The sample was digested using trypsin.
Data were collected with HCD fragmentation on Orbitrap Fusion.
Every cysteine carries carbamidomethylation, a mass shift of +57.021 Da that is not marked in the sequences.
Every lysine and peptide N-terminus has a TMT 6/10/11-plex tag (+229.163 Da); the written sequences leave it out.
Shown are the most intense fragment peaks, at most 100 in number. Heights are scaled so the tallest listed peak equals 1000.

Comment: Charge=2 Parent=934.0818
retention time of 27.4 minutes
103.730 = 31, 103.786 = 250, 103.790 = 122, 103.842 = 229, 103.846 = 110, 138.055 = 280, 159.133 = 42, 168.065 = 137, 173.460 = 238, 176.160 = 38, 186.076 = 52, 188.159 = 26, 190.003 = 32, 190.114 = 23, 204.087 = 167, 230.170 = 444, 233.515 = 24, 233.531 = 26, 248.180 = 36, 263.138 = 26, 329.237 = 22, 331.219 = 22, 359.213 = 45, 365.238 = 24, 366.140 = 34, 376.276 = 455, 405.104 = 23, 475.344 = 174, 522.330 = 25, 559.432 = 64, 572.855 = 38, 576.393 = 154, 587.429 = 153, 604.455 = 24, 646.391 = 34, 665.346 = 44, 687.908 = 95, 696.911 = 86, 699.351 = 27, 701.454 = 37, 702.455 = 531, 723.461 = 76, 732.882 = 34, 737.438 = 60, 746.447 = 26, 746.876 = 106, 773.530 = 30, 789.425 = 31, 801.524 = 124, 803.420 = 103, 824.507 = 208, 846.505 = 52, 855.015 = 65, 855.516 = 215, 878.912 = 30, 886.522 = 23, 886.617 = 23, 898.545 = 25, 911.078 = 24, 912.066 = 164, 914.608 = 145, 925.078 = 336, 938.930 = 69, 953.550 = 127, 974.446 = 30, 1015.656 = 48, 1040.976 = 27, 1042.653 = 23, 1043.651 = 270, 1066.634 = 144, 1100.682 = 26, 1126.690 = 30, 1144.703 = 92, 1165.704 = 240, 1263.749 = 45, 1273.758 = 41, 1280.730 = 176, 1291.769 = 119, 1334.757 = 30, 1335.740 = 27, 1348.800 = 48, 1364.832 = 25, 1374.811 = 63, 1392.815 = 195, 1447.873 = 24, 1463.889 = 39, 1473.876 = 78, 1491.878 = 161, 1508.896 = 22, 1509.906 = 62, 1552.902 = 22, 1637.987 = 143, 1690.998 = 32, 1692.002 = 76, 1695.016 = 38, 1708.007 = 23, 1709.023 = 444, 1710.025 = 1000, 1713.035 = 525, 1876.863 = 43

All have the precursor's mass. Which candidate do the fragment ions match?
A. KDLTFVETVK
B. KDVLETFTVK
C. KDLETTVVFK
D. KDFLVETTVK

Option: B; peptide: KDVLETFTVK.

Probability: 0.99
Annotation: {"b2": 702.455, "y1": 376.276, "whole tag": 230.170, "prec-H2O++": 925.078, "b5": 1043.651, "y8": 1165.704, "y5": 824.507, "b8": 1392.815, "y9": 1280.730, "y2": 475.344, "b9": 1491.878, "y3": 576.393, "b1": 587.429, "b4": 914.608, "y7": 1066.634, "y6": 953.550, "b3": 801.524, "b7": 1291.769, "b8-H2O++": 687.908, "b6": 1144.703, "b8++": 696.911, "b9-H2O": 1473.876, "y4": 723.461, "a1": 559.432, "b8-H2O": 1374.811, "b9-H2O++": 737.438, "a5": 1015.656, "b7-H2O": 1273.758, "a9": 1463.889, "b6++": 572.855, "b7++": 646.391, "a3": 773.530, "b6-H2O": 1126.690, "b9++": 746.447, "b5++": 522.330, "a4": 886.617}